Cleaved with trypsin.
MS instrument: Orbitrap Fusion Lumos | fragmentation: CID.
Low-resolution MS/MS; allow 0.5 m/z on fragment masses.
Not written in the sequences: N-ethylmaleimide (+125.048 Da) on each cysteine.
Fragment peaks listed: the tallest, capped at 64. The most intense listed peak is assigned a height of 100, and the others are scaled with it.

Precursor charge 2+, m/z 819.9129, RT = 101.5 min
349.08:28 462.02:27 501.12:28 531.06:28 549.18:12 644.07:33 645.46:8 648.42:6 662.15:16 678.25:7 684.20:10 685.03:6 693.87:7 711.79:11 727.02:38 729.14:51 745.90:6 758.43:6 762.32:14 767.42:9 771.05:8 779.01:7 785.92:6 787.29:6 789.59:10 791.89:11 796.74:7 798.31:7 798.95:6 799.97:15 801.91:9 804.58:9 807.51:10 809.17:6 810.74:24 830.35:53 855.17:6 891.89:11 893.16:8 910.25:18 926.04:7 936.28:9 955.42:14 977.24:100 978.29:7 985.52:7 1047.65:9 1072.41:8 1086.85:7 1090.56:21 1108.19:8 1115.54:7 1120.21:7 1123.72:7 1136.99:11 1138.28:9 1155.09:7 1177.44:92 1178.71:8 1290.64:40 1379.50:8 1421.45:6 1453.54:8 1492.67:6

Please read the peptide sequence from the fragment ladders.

The precursor at m/z 819.9129, charge 2+, has a neutral mass of 1637.811 Da.

y ions, from the C-terminus, starting at water plus a proton (19.018):
y ion 501.12: +482.10 = a gap, not read here
y ion 729.14: +228.02 = C(+125.05)
y ion 830.35: +101.21 = T
y ion 977.24: +146.89 = F
y ion 1090.56: +113.32 = L/I
y ion 1177.44: +86.88 = S
y ion 1290.64: +113.20 = L/I
y ion 1453.54: +162.90 = Y
End of the y ladder to MH+: 185.28 = a mass that would fit A + N, or G + K/Q

Series: b; read from: N-terminus; start: a proton (1.007):
b ion 349.08: +348.07 = a gap, not read here
b ion 462.02: +112.94 = L/I
b ion 549.18: +87.16 = S
b ion 662.15: +112.97 = L/I
b ion 809.17: +147.02 = F
b ion 910.25: +101.08 = T
b ion 1138.28: +228.03 = C(+125.05)
b ion 1421.45: +283.17 = a mass that would fit P + W
b ion 1492.67: +71.22 = A
Beyond the last b ion, up to the whole peptide (MH+, less water): 128.14 = K/Q

So far the sequence reads (185.28 Da)YLSLFTC(283.17 Da)A(K/Q), with masses in place of the unread parts. Leu and Ile weigh the same, so both are written L.

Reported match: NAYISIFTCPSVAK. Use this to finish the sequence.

NA accounts for the 185.28 gap (calc. 185.080).
PSV accounts for the 283.17 gap (calc. 283.153).
The whole peptide comes to 1637.812 Da, against 1637.811 measured.

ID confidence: 99%
Explained peaks:
b3+	349.08
b4+	462.02
y5+	501.12
b5-H2O+	531.06
b5+	549.18
b6-H2O+	644.07
b6+	662.15
y12++	727.02
y6+	729.14
b7+	809.17
parent-H2O++	810.74
y7+	830.35
b8-NH3+	893.16
b8+	910.25
y8+	977.24
y8+ 13C	978.29
y9-H2O+	1072.41
y9+	1090.56
b9-H2O+	1120.21
b9+	1138.28
y10+	1177.44
y11+	1290.64
b12+	1421.45
y12+	1453.54
b13+	1492.67